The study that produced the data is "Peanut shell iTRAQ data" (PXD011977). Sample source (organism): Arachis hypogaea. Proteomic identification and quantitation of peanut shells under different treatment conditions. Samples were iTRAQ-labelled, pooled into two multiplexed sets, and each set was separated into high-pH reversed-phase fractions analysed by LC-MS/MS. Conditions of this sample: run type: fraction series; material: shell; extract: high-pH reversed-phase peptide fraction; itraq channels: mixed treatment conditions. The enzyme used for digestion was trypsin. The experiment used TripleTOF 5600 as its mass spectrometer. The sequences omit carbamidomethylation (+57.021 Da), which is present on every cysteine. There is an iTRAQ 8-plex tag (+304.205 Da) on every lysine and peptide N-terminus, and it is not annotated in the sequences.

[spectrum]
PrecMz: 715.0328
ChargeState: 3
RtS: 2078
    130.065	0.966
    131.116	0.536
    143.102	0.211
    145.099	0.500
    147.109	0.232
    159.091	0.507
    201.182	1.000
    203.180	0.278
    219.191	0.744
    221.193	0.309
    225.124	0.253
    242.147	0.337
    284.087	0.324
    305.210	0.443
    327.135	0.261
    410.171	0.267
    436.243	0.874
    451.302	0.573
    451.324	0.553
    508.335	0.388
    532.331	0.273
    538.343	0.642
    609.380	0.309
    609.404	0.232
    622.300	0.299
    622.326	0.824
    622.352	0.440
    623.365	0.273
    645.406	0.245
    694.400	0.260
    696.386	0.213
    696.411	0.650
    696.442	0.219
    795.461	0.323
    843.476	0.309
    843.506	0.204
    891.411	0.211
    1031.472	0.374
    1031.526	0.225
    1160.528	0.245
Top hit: MWPDGWTAVTADGK
Certainty: 90%
Competing matches: none in contention
Mods: only the fixed ones; Chemical formula: C83[13C]14H147N23[15N]2O27S; Monoisotopic mass: 2142.1029 Da; Mass error: -12.3 ppm; Explained intensity: 23%; Backbone bonds with an ion: 6 of 13; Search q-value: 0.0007; Order not fixed by the main ion series: M1-W2, P3-V9
Fragment matches:
mz,ion
451.324,y1
508.335,y2
623.365,y3
694.400,y4
795.461,y5
622.326,b2
1160.528,b7-H2O
159.091,Imm-W
305.210,intact tag